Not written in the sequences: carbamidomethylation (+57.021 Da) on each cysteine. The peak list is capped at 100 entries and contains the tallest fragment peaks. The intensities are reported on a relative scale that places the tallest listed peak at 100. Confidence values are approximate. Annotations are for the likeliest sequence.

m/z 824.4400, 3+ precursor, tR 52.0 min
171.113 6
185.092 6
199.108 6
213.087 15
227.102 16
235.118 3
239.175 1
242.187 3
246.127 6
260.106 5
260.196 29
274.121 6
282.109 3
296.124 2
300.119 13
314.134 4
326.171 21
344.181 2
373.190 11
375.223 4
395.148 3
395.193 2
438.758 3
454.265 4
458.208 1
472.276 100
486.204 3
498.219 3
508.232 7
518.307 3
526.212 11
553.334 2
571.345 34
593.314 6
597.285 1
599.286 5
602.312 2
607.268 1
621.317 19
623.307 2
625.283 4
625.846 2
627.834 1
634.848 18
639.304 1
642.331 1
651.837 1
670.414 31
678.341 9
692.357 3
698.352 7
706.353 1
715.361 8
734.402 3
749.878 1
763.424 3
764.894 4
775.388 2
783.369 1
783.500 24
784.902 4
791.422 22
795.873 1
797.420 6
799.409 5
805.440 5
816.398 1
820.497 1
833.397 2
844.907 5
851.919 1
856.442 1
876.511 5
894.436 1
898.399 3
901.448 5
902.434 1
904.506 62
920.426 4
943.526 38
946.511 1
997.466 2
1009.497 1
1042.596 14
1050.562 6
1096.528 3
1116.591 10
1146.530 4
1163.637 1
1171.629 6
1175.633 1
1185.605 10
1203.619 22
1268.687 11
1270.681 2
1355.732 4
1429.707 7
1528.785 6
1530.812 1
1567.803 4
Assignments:
472.276  y4
904.506  b8
943.526  y8
571.345  y5
670.414  y6
260.196  y2
783.500  y7
791.422  b7
1203.619  b11
326.171  internal-LPD
621.317  internal-PHCIL
634.848  y11++
227.102  internal-PE
213.087  internal-PD
1042.596  y9
300.119  internal-PDS
526.212  internal-PDSPE
1268.687  y11
373.190  internal-VCL
1185.605  b11-H2O
1116.591  b10
678.341  b6
715.361  b13++
1429.707  b13
698.352  internal-PEVCLV
508.232  internal-LPHC
185.092  internal-SP
199.108  internal-PE-CO
274.121  internal-CI
1528.785  b14
593.314  b11-H2O++
1171.629  y10
246.127  internal-CI-CO
171.113  b2
844.907  b15++
260.106  internal-VC
876.511  a8
599.286  internal-PEVCL
901.448  b16++
625.283  internal-PDSPEV
454.265  y4-H2O
764.894  b14++
314.134  internal-SPE
1355.732  y12
375.223  y3
1567.803  y14
282.109  internal-PDS-H2O
763.424  a7
235.118  internal-PH
518.307  b5
242.187  y2-H2O
395.148  internal-PHC
486.204  internal-PEVC
602.312  b11++
296.124  internal-SPE-H2O
553.334  y5-H2O
625.846  y11-H2O++
706.353  b13-H2O++
Top hit: VALPHCILPDSPEVCLVVPDLK (99%)
Elemental formula: C111H183N27O32S2
Calculated mass: 2470.2964 Da
Error: +0.7 ppm
Share of listed intensity explained: 88%
Taxon: Nezara viridula
Precursor neutral mass: 2470.298 Da
Order taken from the database: V1-A2, L3-H5, P9-D10, L21-K22

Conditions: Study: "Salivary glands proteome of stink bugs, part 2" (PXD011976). The specimen is from Nezara viridula. Sample details: material: salivary glands; sex and stage: mature female; extract: soluble protein extract, trypsin digest. The enzyme used for digestion was trypsin. These spectra were measured on Q Exactive Plus.